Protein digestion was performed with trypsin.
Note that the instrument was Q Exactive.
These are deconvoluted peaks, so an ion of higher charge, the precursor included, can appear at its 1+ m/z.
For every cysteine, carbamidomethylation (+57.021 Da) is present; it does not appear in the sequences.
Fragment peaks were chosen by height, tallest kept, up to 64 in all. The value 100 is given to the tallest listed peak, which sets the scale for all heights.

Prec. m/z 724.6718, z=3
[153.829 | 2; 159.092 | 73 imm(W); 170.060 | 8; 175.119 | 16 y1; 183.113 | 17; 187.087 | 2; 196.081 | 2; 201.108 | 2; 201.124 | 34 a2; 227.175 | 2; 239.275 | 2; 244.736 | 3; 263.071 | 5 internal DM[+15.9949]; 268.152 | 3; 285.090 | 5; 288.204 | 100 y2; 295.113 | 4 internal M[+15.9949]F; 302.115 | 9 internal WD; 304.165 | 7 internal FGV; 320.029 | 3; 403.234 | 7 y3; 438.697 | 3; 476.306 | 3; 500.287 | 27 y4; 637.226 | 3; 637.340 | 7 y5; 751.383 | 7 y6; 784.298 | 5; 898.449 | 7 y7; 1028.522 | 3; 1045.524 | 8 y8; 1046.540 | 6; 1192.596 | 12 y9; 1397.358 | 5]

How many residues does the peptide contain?
Residues: 17.

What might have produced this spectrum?
EVWDM[+15.9949]FGVFFFNHPDLR - high